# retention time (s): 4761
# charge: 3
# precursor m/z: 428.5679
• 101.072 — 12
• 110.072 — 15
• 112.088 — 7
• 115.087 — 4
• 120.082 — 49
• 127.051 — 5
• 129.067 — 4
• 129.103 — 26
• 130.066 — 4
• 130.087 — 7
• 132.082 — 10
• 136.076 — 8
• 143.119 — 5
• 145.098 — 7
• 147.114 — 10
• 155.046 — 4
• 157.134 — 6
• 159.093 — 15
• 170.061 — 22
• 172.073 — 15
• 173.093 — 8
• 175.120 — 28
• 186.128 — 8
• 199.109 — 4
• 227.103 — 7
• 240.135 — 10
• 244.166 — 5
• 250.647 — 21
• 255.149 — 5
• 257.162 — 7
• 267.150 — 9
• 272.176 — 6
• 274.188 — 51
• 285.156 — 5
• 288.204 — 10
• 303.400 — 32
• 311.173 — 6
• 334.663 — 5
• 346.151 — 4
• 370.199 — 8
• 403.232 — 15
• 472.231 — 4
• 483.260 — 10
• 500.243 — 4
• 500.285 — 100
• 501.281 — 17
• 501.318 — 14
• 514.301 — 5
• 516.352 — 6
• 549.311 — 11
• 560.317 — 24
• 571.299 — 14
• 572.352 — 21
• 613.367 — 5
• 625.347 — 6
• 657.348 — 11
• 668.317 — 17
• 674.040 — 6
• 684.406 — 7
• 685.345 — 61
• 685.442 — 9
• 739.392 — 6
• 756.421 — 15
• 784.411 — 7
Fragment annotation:
  112.088 immonium R-NH3
  159.093 immonium W
  175.120 y1
  199.109 int PE-CO
  227.103 int PE
  250.647 y4++
  257.162 y2-NH3
  272.176 a2
  274.188 y2
  311.173 int NVP
  334.663 b5-NH3++
  403.232 y3
  483.260 y4-NH3
  500.285 y4
  549.311 y9++
  571.299 b4
  657.348 a5
  668.317 b5-NH3
  685.345 b5
  756.421 a6
  784.411 b6
Top hit: WLRDNVPEVR, probability 99%
Chemical formula: C57H90N18O16
Precursor mass error: +2.8 ppm
Share of listed intensity explained: 48%
Bonds covered: 7 of 9
Protein: glycerol kinase (Gk2, Q961K9)
Residues: 175-184
Precursor neutral mass: 1282.682 Da

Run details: The analysed material came from Drosophila melanogaster. Proteolysis was carried out with trypsin. Peptides were fragmented with HCD.